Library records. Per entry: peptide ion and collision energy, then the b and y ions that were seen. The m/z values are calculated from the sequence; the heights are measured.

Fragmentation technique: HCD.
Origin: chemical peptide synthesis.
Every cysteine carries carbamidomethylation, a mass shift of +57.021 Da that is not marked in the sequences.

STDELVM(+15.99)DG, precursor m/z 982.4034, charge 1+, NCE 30
189.087 7 b2
191.066 1 y2
304.114 28 b3
338.102 86 y3
433.157 100 b4
437.170 41 y4
546.241 78 b5
550.254 7 y5
645.309 23 b6
792.344 1 b7
907.371 2 b8

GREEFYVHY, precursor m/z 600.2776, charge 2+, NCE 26
214.130 1 b2
319.140 46 y2
391.677 2 b6^2+
418.208 4 y3
441.211 2 b7^2+
472.215 3 b4
509.741 55 b8^2+
581.272 1 y4
619.283 4 b5
728.340 2 y5
782.347 21 b6
881.415 100 b7
986.425 2 y7
1018.474 2 b8

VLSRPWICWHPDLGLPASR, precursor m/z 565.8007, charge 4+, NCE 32
175.119 15 y1
213.160 11 b2
215.624 41 y4^2+
262.151 7 y2
333.188 22 y3
357.219 3 y7^2+
430.241 78 y4
456.293 3 b4
463.259 23 y9^2+
600.346 19 y6
654.337 6 y16^3+
683.348 100 y17^3+
713.430 24 y7
721.042 64 y18^3+
774.382 8 b12^2+
828.457 9 y8
830.924 5 b13^2+
854.425 3 y14^2+
859.435 51 b14^2+
902.951 9 y15^2+
915.977 3 b15^2+
925.510 81 y9
1062.569 4 y10
1198.619 5 b9
1335.678 9 b10

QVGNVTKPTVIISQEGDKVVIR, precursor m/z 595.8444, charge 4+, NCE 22
228.134 21 b2
415.238 7 y11^3+
452.933 21 y12^3+
551.989 36 y15^3+
565.812 64 y10^2+
594.688 14 y16^3+
622.354 100 y11^2+
628.370 50 y17^3+
661.393 29 y18^3+
678.896 57 y12^2+
718.414 93 y20^3+
728.430 14 y13^2+
827.480 21 y15^2+